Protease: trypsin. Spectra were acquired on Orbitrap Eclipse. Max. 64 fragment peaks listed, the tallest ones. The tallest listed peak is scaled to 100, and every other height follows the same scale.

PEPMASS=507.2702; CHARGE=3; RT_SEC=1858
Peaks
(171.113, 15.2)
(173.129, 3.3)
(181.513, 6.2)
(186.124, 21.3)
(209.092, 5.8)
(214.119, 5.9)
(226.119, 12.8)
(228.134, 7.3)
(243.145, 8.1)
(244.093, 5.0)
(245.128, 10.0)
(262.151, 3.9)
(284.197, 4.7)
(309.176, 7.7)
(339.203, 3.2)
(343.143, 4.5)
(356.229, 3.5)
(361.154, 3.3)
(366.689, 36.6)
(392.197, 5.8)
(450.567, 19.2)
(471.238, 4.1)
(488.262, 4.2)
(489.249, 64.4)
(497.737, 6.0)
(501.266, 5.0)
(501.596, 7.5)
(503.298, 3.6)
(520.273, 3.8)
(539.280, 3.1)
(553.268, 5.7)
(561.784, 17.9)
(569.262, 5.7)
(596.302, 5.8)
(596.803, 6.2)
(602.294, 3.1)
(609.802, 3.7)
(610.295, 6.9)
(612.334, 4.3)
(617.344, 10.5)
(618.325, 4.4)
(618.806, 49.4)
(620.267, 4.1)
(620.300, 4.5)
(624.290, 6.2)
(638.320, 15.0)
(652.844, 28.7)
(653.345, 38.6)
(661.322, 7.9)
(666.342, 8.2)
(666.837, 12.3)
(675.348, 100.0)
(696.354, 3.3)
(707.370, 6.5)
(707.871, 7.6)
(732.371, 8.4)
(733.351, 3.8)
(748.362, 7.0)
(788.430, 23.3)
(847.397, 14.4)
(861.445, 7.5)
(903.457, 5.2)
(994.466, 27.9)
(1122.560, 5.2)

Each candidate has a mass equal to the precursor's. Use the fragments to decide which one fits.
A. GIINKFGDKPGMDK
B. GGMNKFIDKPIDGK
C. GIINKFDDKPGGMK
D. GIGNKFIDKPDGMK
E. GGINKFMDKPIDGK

Answer: C (GIINKFDDKPGGMK). Count the b and y ions that match: 9 for A, 0 for B, 18 for C, 6 for D and 4 for E.

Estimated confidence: 99%
Annotation: b2 (171.113), internal-IN (228.134), internal-NK (243.145), y5++ (245.128), b3 (284.197), y6++ (309.176), internal-PGGM (343.143), internal-INK (356.229), y7++ (366.689), y4 (392.197), y12+++ (450.567), y13+++ (488.262), y5 (489.249), y9++ (497.737), precursor-H2O+++ (501.266), precursor-NH3+++ (501.596), internal-INKF (503.298), y10-NH3++ (553.268), y10++ (561.784), y11-H2O++ (609.802), y11-NH3++ (610.295), y6 (617.344), y11++ (618.806), y12-H2O++ (666.342), y12-NH3++ (666.837), y12++ (675.348), y7 (732.371), b7 (788.430), y8 (847.397), b8 (903.457), y9 (994.466), y10 (1122.560)